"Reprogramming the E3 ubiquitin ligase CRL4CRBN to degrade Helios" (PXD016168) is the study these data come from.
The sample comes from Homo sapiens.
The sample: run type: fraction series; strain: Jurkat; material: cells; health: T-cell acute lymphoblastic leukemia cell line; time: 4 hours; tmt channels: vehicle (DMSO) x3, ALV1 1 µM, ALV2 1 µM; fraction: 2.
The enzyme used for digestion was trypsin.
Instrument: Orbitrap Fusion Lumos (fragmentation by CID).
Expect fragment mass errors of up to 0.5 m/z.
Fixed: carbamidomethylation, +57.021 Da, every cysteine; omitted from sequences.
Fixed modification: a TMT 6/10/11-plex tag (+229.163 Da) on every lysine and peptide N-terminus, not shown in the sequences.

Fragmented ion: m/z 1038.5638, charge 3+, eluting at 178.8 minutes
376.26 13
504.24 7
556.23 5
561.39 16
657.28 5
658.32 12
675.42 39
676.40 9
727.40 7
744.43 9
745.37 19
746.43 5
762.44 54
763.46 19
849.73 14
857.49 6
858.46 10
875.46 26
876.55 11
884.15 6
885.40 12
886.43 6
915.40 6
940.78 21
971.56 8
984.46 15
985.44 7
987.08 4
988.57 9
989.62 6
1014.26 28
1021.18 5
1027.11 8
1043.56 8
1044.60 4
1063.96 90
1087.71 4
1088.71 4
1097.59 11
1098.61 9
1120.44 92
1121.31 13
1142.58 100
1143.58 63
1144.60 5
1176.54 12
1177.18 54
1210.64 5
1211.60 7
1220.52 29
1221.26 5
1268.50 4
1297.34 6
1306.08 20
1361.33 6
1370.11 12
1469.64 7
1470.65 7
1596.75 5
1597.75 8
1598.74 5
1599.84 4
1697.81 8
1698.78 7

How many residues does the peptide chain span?
It has 24 residues.

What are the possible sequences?
  AQQETQQVPTEEVSLEVLLSNGQK - high

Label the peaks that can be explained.
y1 at 376.26, y2 at 504.24, y3 at 561.39, y4 at 675.42, y5 at 762.44, y6 at 875.46, y7 at 988.57, y8 at 1087.71, b6 at 915.40, b7 at 1043.56, b8 at 1142.58, b11 at 1469.64, b13 at 1697.81, b13++ at 849.73, b16++ at 1014.26, b17++ at 1063.96, b18++ at 1120.44, b19++ at 1176.54, b20++ at 1220.52, b22++ at 1306.08, b23++ at 1370.11, y5-H2O at 744.43, y5-NH3 at 745.37, y6-H2O at 857.49, y6-NH3 at 858.46, y7-NH3 at 971.56, y17-H2O++ at 1027.11, b14-H2O++ at 884.15, y4-NH3 or a4 at 658.32, y4 M+1 at 676.40, y5-NH3 M+1 at 746.43, y5 M+1 at 763.46, y6 M+1 at 876.55, y7 M+1 at 989.62, b7 M+1 at 1044.60, b8 M+1 at 1143.58, b11 M+1 at 1470.65, b13 M+1 at 1698.78

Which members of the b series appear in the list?
b6, b7, b8, b11, b13, b16, b17, b18, b19, b20, b22 and b23.

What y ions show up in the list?
y1, y2, y3, y4, y5, y6, y7 and y8.

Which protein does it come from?
Sorting nexin-17 (SNX17, Q15036), residues 105 to 128.

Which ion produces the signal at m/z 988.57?
The signal at m/z 988.57 is annotated y7: the last 7 residues (LLSNGQK), charge 1+.